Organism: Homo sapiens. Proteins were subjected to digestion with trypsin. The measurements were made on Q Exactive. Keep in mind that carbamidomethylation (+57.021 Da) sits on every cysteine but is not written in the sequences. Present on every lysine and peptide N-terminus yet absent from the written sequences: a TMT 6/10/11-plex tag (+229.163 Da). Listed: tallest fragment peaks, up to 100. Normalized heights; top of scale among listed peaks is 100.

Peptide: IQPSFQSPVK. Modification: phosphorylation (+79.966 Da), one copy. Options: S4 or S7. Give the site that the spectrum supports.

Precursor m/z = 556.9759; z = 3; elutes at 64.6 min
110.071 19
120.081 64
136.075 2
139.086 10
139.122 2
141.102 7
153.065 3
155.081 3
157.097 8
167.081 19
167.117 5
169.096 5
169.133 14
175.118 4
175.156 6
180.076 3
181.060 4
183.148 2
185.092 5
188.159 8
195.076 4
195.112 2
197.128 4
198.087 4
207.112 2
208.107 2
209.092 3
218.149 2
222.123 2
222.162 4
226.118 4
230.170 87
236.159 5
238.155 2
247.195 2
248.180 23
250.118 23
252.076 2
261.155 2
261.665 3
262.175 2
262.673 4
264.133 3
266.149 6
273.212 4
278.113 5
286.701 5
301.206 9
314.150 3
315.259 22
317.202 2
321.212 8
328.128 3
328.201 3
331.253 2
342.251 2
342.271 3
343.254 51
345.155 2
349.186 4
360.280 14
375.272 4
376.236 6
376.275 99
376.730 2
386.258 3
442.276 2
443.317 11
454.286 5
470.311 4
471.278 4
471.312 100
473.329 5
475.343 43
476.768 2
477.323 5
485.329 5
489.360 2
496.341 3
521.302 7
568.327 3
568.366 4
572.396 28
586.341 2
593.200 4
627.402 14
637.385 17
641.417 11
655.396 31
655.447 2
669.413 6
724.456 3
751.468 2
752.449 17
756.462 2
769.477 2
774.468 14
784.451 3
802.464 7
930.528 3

S7 is the site: IQPSFQS[Phospho]PVK. The site that agrees with b4 at 655.396, b5 at 802.464 and b6 at 930.528 is S7 and not S4.

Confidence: firm, 99%
Labelled peaks: {"imm. F": 120.081, "int(PS-28)": 157.097, "int(PS-18)": 167.081, "int(PV-28)": 169.133, "int(PS)": 185.092, "int(PV)": 197.128, "int(QP)": 226.118, "whole tag": 230.170, "y3^2": 286.701, "a1": 315.259, "y4-98^2": 321.212, "b1": 343.254, "y1": 376.275, "a2": 443.317, "b2-17": 454.286, "b2": 471.312, "y2": 475.343, "b3": 568.366, "y3": 572.396, "a4": 627.402, "b4-18": 637.385, "y4-98": 641.417, "b4": 655.396, "y5-98": 769.477, "a5": 774.468, "b5-18": 784.451, "b5": 802.464, "b6": 930.528}